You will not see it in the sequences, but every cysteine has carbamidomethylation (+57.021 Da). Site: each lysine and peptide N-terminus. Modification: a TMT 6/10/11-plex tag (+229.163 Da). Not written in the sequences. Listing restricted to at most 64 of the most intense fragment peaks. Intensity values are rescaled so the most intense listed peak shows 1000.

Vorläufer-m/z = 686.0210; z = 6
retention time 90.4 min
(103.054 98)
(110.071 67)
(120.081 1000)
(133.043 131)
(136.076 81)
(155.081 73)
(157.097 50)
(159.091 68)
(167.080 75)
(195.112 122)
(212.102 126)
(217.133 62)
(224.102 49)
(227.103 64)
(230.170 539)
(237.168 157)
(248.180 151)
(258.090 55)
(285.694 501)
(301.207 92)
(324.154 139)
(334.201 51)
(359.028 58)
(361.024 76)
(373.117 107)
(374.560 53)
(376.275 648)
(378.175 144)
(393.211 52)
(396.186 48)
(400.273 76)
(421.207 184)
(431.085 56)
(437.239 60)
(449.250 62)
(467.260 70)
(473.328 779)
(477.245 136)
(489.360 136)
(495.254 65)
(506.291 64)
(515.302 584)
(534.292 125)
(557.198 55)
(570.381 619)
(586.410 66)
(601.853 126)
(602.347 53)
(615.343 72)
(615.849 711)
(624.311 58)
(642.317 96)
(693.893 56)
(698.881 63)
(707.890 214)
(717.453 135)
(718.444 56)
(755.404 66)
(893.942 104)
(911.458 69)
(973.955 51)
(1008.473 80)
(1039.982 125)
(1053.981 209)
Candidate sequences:
1) AVDPTCKPSPCDCCPPPELPGGPSVFIFPPK: probable
Mass error: +3.1 ppm; Matched intensity: 76%; Bonds covered: 12 of 30; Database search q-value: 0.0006; Protein: Ig-like domain-containing protein (A0A3Q1M3L6); Taxon: Bos taurus; Measured neutral mass: 4110.082 Da
Assigned peaks: [(376.275, "y1+"), (473.328, "y2+"), (237.168, "y2++"), (570.381, "y3+"), (285.694, "y3++"), (717.453, "y4+"), (301.207, "b1+"), (400.273, "b2+"), (515.302, "b3+"), (615.849, "b7++"), (707.890, "b9++"), (893.942, "b12++"), (973.955, "b13++"), (1053.981, "b14++"), (698.881, "b9-H2O++"), (155.081, "PG internal"), (195.112, "PP internal"), (212.102, "PGG internal"), (227.103, "PE internal"), (258.090, "PC internal"), (324.154, "PPE internal"), (373.117, "PCD internal"), (396.186, "PGGPS internal"), (421.207, "PPPE internal"), (437.239, "PPEL internal"), (495.254, "PGGPSV internal"), (534.292, "PPPEL internal"), (557.198, "PSPCD internal"), (615.343, "CKP internal"), (120.081, "imm(F)"), (133.043, "imm(C(cam))"), (230.170, "intact tag")]

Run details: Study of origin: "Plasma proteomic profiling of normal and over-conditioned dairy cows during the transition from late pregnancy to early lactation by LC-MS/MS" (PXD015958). The sample was obtained from Bos taurus. The study asks how the plasma proteome of dairy cows changes during the transition from late pregnancy to early lactation, and whether it differs between over-conditioned (high body condition score) and normal cows. Plasma from 5 cows per group at days -49, +7 and +21 relative to calving was measured by TMT 10plex quantitative proteomics, with a pooled internal standard in each plex. Sample details: strain: Holstein; material: blood plasma. The enzyme used for digestion was trypsin. Which instrument? Q Exactive Plus.